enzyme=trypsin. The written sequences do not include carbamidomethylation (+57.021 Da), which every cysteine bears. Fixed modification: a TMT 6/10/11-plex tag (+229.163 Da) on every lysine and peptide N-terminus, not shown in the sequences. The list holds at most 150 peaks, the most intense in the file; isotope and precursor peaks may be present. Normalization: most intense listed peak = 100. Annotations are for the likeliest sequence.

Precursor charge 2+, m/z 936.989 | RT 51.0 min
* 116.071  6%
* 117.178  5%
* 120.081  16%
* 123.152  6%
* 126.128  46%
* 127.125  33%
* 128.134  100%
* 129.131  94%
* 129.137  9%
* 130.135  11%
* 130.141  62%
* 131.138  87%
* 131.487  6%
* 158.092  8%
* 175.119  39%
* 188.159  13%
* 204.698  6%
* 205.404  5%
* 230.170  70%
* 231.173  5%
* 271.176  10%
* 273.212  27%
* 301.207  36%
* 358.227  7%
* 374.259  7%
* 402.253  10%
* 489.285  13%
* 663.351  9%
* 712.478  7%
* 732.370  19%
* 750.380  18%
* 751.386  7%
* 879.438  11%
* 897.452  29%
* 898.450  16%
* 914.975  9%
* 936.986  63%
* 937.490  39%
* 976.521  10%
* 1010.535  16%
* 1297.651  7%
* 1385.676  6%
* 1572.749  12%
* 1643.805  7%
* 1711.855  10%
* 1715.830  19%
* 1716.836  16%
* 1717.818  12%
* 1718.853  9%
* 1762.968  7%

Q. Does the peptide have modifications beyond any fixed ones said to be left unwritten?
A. None.

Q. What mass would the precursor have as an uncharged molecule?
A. 1871.963 Da [(m/z − 1.00728) × 2].

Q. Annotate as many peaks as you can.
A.
y1 +R 175.119
y8 976.521
y11 +SSF 1297.651
y14 +TSS 1572.749
b1 +A 301.207
b2 +T 402.253
b3 +S 489.285
b5 +SS 663.351
b6 +S 750.380
b7 +F 897.452
b8 +L 1010.535
y1-NH3 158.092
y2-NH3 271.176
b6-H2O 732.370
b7-H2O 879.438
a1 273.212
a2 374.259
p++ 936.986
immonium F 120.081
whole tag 230.170
reporter ion 126.128
reporter ion 127.125
reporter ion 128.134
reporter ion 129.131
reporter ion 129.137
reporter ion 130.135
reporter ion 130.141
reporter ion 131.138
whole tag isotope 231.173
b6 isotope 751.386
b7 isotope 898.450
p++ isotope 937.490

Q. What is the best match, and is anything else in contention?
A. ATSSSSFLQCSSIIR
Match confidence: 99%

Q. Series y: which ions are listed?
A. y1, y8, y11 and y14.

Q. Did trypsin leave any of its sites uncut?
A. Zero.